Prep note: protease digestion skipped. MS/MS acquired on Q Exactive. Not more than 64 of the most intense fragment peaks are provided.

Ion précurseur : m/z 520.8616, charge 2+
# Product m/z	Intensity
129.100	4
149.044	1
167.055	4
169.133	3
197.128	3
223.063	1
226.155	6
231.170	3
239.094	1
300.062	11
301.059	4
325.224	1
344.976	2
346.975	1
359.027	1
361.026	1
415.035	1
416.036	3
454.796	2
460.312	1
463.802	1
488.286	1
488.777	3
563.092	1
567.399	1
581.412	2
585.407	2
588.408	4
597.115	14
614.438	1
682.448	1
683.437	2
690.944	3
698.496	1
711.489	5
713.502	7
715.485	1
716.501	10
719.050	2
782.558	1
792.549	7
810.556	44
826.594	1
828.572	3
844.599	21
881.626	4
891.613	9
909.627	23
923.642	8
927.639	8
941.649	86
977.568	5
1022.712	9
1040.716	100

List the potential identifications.
VPKKKTKVL
Match confidence: 0.99

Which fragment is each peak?
231.170: y2
460.312: y4
588.408: y5
716.501: y6
844.599: y7
941.649: y8
197.128: b2
325.224: b3
581.412: b5
810.556: b7
909.627: b8
698.496: y6-18
826.594: y7-18
923.642: y8-18
792.549: b7-18
891.613: b8-18
169.133: a2
782.558: a7
881.626: a8
1040.716: precursor
226.155: internal-PK
711.489: internal-PKKKTK

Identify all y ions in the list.
y2, y4, y5, y6, y7 and y8.

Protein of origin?
Histone-lysine N-methyltransferase EHMT1 (EHMT1, Q9H9B1), residues 299 to 307.

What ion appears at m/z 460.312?
m/z 460.312 is labelled y4, which refers to the last 4 residues (TKVL), charge 1+.

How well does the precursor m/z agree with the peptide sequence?
The m/z calculates to 520.8632, so the error is -3.0 ppm.